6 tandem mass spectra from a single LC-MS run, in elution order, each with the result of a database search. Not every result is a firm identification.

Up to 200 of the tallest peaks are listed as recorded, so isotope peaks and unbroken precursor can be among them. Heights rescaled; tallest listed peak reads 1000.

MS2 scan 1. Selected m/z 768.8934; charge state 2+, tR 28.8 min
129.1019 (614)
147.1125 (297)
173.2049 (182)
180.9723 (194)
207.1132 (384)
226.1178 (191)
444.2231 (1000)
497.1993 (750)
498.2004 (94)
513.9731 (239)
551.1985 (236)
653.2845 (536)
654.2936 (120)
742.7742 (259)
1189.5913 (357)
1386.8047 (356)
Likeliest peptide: unknown

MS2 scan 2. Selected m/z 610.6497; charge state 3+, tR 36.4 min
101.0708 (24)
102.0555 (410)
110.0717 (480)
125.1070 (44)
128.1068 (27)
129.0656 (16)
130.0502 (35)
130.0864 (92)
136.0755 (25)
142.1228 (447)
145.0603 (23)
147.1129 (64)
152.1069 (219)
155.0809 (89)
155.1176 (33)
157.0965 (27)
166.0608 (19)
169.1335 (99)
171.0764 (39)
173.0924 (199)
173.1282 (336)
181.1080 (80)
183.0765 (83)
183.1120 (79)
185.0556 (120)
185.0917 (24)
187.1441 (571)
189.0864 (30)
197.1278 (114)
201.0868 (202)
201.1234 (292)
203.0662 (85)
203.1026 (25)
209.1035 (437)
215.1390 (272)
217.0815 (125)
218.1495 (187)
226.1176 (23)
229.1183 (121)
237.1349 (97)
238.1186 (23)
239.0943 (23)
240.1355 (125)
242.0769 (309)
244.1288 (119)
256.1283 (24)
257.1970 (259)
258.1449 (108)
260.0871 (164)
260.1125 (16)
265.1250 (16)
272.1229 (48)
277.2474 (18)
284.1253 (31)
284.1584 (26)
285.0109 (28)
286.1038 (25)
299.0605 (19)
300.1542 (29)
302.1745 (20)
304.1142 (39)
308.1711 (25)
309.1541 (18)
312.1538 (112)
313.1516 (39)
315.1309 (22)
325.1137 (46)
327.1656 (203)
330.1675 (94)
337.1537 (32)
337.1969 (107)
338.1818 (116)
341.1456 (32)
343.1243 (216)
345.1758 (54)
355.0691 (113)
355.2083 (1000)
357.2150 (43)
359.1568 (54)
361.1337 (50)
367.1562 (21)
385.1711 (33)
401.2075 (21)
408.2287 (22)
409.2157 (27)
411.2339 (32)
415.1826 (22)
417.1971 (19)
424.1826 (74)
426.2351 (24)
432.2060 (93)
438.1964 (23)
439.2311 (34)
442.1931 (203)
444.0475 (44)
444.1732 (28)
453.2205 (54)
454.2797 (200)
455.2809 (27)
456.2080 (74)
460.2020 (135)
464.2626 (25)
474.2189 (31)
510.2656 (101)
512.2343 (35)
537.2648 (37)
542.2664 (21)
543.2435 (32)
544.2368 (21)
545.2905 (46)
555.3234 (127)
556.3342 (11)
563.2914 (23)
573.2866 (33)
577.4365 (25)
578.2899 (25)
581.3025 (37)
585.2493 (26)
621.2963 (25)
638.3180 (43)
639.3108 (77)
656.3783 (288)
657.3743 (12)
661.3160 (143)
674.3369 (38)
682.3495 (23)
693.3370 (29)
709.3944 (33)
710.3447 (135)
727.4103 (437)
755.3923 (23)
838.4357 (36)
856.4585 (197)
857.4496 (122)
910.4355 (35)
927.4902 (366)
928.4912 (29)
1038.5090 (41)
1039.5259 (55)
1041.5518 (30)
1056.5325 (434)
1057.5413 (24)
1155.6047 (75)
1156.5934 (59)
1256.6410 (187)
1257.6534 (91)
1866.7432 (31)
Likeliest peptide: LTDSGVTVEAEATTVHAK picked at isotope +1, 0.90
Matched peaks:
- imm E, 102.0555
- imm H, 110.0717
- y(1)-NH3, 130.0864
- int. SG, 145.0603
- y(1), 147.1129
- int. AT-H2O, 155.0809
- int. GV, 157.0965
- int. AT, 173.0924
- int. HA-CO, 181.1080
- int. EA-H2O, 183.0765
- int. DS-H2O, 185.0556
- int. TT-H2O, 185.0917
- a(2), 187.1441
- int. TD-CO, 189.0864
- b(2)-H2O, 197.1278
- int. EA, 201.0868
- y(2)-NH3, 201.1234
- int. DS, 203.0662
- int. TT, 203.1026
- int. HA, 209.1035
- b(2), 215.1390
- int. TD, 217.0815
- y(2), 218.1495
- int. SGV-H2O, 226.1176
- int. VE, 229.1183
- int. VH, 237.1349
- int. GVT-H2O, 240.1355
- int. DSG-H2O, 242.0769
- int. SGV, 244.1288
- int. GVT, 258.1449
- int. DSG, 260.0871
- int. AEA, 272.1229
- int. TDS-H2O, 286.1038
- int. VEA, 300.1542
- a(3), 302.1745
- int. TDS, 304.1142
- int. VHA, 308.1711
- b(3)-H2O, 312.1538
- b(3), 330.1675
- y(3)-H2O, 337.1969
- y(3)-NH3, 338.1818
- int. SGVT, 345.1758
- y(3), 355.2083
- int. GVTV, 357.2150
- int. DSGV, 359.1568
- int. TDSG, 361.1337
- b(4), 417.1971
- int. TTVH, 439.2311
- y(4), 454.2797
- y(4) 13C, 455.2809
- b(5)-H2O, 456.2080
- b(5), 474.2189
- a(6), 545.2905
- y(5), 555.3234
- b(6), 573.2866
- y(6), 656.3783
- b(7), 674.3369
- y(7)-H2O, 709.3944
- y(7), 727.4103
- b(8)-H2O, 755.3923
- y(8)-H2O, 838.4357
- y(8), 856.4585
- y(9), 927.4902
- y(9) 13C, 928.4912
- y(10)-H2O, 1038.5090
- y(10), 1056.5325
- y(10) 13C, 1057.5413
- y(11), 1155.6047
- y(12), 1256.6410
- y(12) 13C, 1257.6534

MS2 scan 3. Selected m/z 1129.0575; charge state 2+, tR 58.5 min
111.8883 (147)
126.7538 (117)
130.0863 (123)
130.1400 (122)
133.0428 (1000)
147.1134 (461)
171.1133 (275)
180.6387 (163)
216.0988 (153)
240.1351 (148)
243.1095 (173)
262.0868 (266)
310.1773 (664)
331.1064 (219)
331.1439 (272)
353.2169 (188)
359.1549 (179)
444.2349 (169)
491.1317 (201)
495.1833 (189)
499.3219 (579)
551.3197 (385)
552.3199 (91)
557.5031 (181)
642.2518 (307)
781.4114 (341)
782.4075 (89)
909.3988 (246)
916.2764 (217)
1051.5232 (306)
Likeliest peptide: unknown

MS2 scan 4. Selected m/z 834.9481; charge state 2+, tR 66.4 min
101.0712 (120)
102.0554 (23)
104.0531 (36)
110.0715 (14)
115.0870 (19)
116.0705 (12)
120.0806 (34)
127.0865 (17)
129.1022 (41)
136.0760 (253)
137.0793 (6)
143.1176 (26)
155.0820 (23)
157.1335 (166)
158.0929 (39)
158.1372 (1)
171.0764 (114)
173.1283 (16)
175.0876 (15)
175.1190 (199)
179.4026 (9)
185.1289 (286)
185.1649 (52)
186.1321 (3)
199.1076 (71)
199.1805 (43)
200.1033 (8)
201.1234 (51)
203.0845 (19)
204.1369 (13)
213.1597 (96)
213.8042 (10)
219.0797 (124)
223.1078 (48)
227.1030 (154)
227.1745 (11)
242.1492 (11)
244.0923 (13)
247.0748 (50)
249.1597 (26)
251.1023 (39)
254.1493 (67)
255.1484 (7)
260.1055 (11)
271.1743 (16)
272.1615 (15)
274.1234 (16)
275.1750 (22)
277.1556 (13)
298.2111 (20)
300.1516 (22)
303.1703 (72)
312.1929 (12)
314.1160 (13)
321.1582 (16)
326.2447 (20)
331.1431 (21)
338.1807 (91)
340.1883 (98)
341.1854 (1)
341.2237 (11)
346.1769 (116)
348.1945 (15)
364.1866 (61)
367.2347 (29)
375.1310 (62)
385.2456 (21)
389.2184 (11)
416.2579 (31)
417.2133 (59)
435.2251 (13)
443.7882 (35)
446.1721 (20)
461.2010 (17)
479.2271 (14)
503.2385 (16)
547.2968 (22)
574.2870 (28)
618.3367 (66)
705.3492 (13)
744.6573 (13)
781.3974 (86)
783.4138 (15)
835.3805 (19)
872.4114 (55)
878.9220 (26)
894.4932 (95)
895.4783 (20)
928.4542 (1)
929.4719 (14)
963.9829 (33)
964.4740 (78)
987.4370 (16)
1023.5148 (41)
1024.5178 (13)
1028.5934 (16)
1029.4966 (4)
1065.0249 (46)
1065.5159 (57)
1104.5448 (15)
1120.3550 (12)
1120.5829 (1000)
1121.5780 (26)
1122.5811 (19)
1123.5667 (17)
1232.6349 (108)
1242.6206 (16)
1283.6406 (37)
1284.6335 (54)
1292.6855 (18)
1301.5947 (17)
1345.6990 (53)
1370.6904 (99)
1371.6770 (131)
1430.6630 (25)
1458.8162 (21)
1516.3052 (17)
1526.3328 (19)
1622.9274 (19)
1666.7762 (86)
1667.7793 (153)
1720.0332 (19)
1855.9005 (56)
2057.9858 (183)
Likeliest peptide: IAISYPEIYAMQIR picked at isotope +1, 0.90
Matched peaks:
- imm Q, 101.0712
- imm E, 102.0554
- imm M, 104.0531
- imm Y, 136.0760
- imm Y 13C, 137.0793
- a(2), 157.1335
- y(1)-NH3, 158.0929
- a(2) 13C, 158.1372
- int. IS-CO, 173.1283
- int. AM-CO, 175.0876
- y(1), 175.1190
- b(2), 185.1289
- b(2) 13C, 186.1321
- int. PE-CO, 199.1076
- int. IS, 201.1234
- int. AM, 203.0845
- int. SY-CO, 223.1078
- int. PE, 227.1030
- int. QI, 242.1492
- int. IY-CO, 249.1597
- int. SY, 251.1023
- int. AIS-H2O, 254.1493
- int. MQ, 260.1055
- y(2)-NH3, 271.1743
- int. AIS, 272.1615
- int. IY, 277.1556
- b(3), 298.2111
- int. AMQ, 331.1431
- int. PEI, 340.1883
- int. ISY-H2O, 346.1769
- int. ISY, 364.1866
- b(4)-H2O, 367.2347
- b(4), 385.2456
- y(3), 416.2579
- int. AISY, 435.2251
- int. IYAM, 479.2271
- y(4), 547.2968
- int. PEIYA, 574.2870
- y(5), 618.3367
- y(6), 781.3974
- y(7), 894.4932
- y(8), 1023.5148
- y(8) 13C, 1024.5178
- y(9), 1120.5829
- y(9) 13C, 1121.5780
- y(9) 13C2, 1122.5811
- y(10), 1283.6406
- y(10) 13C, 1284.6335
- y(11), 1370.6904
Probably co-isolated: DMQAMAVGLRESVQDEYIEYR, charge 3, m/z 835.06; its peaks: b(2) 247.0748, y(2) 338.1807, b(3) 375.1310, b(4) 446.1721, y(6) 872.4114, y(7) 987.4370, y(10) 1301.5947, y(15) 1855.9005, y(17) 2057.9858

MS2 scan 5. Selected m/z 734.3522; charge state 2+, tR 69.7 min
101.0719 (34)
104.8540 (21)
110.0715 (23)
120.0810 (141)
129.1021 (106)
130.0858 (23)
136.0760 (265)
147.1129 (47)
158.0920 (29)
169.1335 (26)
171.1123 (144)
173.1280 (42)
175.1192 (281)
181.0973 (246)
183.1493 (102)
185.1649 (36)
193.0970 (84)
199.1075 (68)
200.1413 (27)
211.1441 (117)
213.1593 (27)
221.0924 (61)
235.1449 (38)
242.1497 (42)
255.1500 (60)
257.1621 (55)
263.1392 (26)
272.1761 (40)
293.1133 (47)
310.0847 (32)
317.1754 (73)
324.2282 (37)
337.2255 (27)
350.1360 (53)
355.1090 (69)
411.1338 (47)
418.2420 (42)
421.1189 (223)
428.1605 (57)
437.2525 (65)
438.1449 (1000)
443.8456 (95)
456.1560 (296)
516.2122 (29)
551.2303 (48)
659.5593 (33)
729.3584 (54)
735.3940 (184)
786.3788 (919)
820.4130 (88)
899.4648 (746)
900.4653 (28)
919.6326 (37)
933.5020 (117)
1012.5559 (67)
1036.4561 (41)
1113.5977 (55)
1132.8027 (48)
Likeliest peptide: unidentified

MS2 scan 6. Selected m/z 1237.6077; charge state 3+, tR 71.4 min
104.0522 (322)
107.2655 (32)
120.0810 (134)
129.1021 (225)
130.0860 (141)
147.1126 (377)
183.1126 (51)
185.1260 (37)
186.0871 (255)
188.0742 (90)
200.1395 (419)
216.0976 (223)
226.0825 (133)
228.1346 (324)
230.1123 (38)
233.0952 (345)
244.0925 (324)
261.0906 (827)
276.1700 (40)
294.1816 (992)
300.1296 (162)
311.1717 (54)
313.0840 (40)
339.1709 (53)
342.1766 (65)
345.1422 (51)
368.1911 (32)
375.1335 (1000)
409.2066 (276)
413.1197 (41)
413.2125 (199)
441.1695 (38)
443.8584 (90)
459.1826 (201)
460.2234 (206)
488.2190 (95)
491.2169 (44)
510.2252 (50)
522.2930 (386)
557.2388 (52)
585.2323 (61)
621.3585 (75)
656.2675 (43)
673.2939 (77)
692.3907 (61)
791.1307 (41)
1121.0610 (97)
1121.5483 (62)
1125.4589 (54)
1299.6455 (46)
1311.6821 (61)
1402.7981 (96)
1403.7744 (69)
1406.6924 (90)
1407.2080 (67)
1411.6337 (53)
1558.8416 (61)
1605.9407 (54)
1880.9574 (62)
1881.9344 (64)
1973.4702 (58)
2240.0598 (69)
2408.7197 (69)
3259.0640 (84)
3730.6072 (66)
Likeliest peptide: MENINANINTNEITQENYSDALREQLAVIDFK, 0.90
Matched peaks:
- imm M, 104.0522
- imm F, 120.0810
- y(1)-H2O, 129.1021
- y(1)-NH3, 130.0860
- y(1), 147.1126
- int. AL, 185.1260
- int. NA, 186.0871
- int. NI-CO, 200.1395
- int. NT, 216.0976
- int. EN-H2O, 226.0825
- int. NI, 228.1346
- int. TQ, 230.1123
- a(2), 233.0952
- int. EN, 244.0925
- b(2), 261.0906
- y(2)-H2O, 276.1700
- y(2), 294.1816
- int. NAN, 300.1296
- int. NIN, 342.1766
- int. TNE, 345.1422
- b(3), 375.1335
- y(3), 409.2066
- int. NINA, 413.2125
- int. NTNE, 459.1826
- a(4), 460.2234
- b(4), 488.2190
- y(4), 522.2930
- b(5)-NH3, 585.2323
- y(5), 621.3585
- b(6)-NH3, 656.2675
- b(6), 673.2939
- y(6), 692.3907
- y(12), 1402.7981
- y(16), 1881.9344

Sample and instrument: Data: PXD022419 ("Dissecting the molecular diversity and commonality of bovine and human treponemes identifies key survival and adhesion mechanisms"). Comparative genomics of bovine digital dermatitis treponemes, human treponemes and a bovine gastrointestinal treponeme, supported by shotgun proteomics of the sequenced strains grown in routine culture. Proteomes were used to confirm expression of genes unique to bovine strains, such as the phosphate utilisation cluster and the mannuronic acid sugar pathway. Sample details: material: cell pellet. The digestion used trypsin. The measurements were made on Q Exactive.